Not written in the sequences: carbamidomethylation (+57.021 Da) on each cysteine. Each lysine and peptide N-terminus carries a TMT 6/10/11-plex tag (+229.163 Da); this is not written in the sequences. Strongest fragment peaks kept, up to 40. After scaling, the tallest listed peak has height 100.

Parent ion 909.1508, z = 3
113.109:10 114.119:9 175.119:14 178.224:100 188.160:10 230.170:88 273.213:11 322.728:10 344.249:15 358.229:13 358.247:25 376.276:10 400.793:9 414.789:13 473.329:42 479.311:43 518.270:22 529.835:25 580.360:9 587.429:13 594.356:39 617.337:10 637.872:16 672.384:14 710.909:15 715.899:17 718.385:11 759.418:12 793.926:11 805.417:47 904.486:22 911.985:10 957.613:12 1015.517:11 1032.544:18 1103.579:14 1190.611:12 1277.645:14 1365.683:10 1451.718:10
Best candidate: KGALETESSSSSAQVSTVGQASR [high]
Modified residues: only the fixed ones; Calculated mass: 2724.4296 Da; Precursor error: +0.4 ppm; Explained intensity: 65%; Cleavages seen: 18 of 22; From protein: Trinucleotide repeat-containing gene 6B protein (Tnrc6b, Q8BKI2); Residues whose order the peaks leave open: G19-S22
Assignments:
- y1, 175.12
- intact tag, 230.17
- b2²⁺, 322.73
- b3²⁺, 358.25
- b4²⁺, 414.79
- b5²⁺, 479.31
- y5, 518.27
- b6²⁺, 529.84
- b1, 587.43
- b7²⁺, 594.36
- y6, 617.34
- b8²⁺, 637.87
- b9-H2O²⁺, 672.38
- b10-H2O²⁺, 715.90
- y7, 718.39
- b11-H2O²⁺, 759.42
- y8, 805.42
- y9, 904.49
- b5, 957.61
- y10-NH3, 1015.52
- y10, 1032.54
- y11, 1103.58
- y12, 1190.61
- y13, 1277.65
- y15, 1451.72

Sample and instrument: organism=Mus musculus. Phosphoproteomic comparison of IRE1 knockout mouse embryonic fibroblasts with knockout cells re-expressing HA-tagged IRE1, grown in 25 mM glucose medium. Biological replicates of both genotypes were TMT-labelled, pooled and analysed in a single multiplexed run after phosphopeptide enrichment. Recorded for this sample: strain: mouse embryonic fibroblasts; material: cells; medium: 25 mM glucose medium; extract: Fe-NTA phosphopeptide enrichment; mixed genotypes: IRE1 knockout and IRE1 knockout with IRE1-HA re-expression. Protein digestion was performed with trypsin. Instrument and fragmentation method: Orbitrap Fusion Lumos, HCD.